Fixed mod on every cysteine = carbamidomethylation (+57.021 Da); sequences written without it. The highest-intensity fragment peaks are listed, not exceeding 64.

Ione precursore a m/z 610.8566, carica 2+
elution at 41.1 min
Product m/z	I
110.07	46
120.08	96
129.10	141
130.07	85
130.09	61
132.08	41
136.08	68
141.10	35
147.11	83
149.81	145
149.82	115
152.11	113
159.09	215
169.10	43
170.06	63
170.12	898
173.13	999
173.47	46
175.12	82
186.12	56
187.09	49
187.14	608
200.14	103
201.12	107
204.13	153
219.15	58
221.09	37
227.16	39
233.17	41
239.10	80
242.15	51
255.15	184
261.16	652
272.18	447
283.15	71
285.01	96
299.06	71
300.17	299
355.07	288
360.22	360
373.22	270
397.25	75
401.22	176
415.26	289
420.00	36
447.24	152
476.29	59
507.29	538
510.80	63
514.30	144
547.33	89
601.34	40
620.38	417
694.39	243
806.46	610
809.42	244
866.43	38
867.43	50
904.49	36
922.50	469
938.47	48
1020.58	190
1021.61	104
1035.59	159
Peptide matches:
1) SLK[+86.0368]WIFVGGK | 90%
Modified residues: hydroxyisobutyrylation on K3
Calculated mass: 1219.6965 Da
Matched intensity: 56%
Backbone bonds with an ion: 8 of 9
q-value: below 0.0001
Source protein: ATPase GET3 (Get3, O54984)
Location: 36-45
Protein's organism: Mus musculus
Measured neutral mass: 1219.699 Da
Annotated peaks: imm F (120.08), y(1)-H2O+ (129.10), y(1)-NH3+ (130.09), y(1)+ (147.11), imm W (159.09), a(2)+ (173.13), y(2)-H2O+ (186.12), b(2)+ (201.12), y(2)+ (204.13), y(3)+ (261.16), internal WI-CO (272.18), internal WI (300.17), y(4)+ (360.22), internal K[+86.0368]W-CO (373.22), b(3)-H2O+ (397.25), internal K[+86.0368]W (401.22), b(3)+ (415.26), internal WIF (447.24), y(5)+ (507.29), y(8)++ (510.80), internal LK[+86.0368]W (514.30), b(4)+ (601.34), y(6)+ (620.38), y(7)+ (806.46), y(8)+ (1020.58)

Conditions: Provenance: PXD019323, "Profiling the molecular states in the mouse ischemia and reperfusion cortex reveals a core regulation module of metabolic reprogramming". Derived from Mus musculus. The peptides come from proteins digested with trypsin. The fragmentation method was HCD, and the measurements were made on Q Exactive Plus.